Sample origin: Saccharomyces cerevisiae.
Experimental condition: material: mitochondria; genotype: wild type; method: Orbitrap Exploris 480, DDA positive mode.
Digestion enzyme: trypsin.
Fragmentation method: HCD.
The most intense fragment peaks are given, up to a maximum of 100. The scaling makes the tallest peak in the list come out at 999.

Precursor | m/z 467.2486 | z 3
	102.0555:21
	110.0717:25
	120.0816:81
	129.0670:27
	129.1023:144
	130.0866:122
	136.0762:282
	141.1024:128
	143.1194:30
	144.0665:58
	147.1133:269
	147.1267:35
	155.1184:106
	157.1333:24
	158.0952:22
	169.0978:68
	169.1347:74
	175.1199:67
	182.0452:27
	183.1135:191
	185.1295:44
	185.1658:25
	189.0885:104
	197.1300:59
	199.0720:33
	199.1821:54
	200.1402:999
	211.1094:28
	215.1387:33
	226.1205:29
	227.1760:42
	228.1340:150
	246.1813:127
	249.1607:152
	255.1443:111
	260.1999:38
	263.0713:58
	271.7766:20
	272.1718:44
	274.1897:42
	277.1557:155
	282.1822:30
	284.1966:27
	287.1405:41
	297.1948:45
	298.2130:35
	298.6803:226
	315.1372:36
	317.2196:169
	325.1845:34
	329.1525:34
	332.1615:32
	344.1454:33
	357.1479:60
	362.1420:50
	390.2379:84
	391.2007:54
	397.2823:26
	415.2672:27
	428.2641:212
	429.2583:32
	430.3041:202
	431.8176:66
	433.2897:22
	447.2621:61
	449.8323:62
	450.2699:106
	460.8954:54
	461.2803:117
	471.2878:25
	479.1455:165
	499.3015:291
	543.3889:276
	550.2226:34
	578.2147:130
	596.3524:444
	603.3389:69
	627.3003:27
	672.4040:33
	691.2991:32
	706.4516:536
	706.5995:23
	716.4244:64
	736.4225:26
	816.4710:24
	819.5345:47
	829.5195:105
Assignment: DTDM(+15.99)VLIPAGVPR
Assignment confidence: 99%
Mass error: +4.5 ppm; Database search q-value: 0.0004; Protein match: Malate dehydrogenase, mitochondrial (MDH1, P17505); Residues: 87-99; Order taken from the database: D1-M4, G10-V11
Marked peaks: y(1)+ = 175.1199, y(2)+ = 272.1718, y(4)+ = 428.2641, y(5)+ = 499.3015, y(6)+ = 596.3524, y(6)++ = 298.6803, b(4)+ = 479.1455, b(5)+ = 578.2147, b(6)+ = 691.2991, y(1)-NH3+ = 158.0952, y(2)-NH3+ = 255.1443, b(2)-H2O+ = 199.0720, b(6)-CH4SO+ = 627.3003, a(2)+ = 189.0885, a(5)+ = 550.2226, int. PAG = 226.1205, int. AGV = 228.1340, int. IPA = 282.1822, int. DM(+15.99)V = 362.1420